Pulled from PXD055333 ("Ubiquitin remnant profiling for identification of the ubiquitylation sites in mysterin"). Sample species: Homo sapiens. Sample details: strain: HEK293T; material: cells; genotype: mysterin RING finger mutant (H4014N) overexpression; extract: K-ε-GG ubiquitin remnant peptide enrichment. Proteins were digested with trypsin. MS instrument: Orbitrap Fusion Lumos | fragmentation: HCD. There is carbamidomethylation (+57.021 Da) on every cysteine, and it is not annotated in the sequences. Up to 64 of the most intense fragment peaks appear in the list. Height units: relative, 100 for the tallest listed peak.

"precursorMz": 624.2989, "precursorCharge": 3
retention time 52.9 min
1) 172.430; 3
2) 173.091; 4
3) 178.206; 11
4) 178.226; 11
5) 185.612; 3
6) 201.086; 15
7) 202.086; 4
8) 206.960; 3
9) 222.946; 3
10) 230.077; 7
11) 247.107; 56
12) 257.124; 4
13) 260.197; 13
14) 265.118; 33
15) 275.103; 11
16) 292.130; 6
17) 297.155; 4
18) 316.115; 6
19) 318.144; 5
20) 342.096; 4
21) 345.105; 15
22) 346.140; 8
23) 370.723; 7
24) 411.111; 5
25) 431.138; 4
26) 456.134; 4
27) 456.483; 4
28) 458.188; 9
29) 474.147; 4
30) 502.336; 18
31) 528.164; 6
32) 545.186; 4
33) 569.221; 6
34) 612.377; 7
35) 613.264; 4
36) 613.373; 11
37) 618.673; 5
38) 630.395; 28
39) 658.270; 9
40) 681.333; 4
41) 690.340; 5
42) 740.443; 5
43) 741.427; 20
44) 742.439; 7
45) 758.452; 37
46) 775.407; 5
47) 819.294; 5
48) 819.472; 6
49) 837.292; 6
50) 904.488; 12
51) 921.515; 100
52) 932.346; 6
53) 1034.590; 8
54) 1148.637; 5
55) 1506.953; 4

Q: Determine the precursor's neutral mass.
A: 1869.875 Da, found by subtracting 1.00728 from the m/z and multiplying the difference by 3.

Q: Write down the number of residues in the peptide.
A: Its length is 14 residues.

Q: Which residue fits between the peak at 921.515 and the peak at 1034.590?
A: Gap 113.075: leucine or isoleucine (L/I), residue mass 113.084.

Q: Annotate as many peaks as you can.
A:
y2	260.197
y3	502.336
y4	630.395
y5	758.452
y6	921.515
y7	1034.590
y8	1148.637
b7	837.292
y4-NH3	613.373
y5-NH3	741.427
y6-NH3	904.488
y10-NH3^2	681.333
b2-H2O	275.103
b3-H2O	346.140
a2	265.118
int. AE-CO	173.091
int. AE	201.086
int. DN	230.077
int. QQ	257.124
int. YQ	292.130
int. AED	316.115
int. DDN	345.105
int. AEDD	431.138
int. DDNI	458.188
int. EDDN	474.147

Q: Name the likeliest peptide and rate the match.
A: EYAEDDNIYQQK[GG]IK
Chance of being right: 99%

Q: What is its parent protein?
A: Ubiquitin thioesterase OTUB1 (OTUB1, Q96FW1), residues 60 to 73.

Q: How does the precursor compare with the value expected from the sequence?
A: m/z (calc) = 624.2988; error = +0.2 ppm.

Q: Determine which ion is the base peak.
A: The annotation at m/z 921.515 is y6, which stands for the last 6 residues (YQQKIK), charge 1+.

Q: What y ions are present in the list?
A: y2, y3, y4, y5, y6, y7 and y8.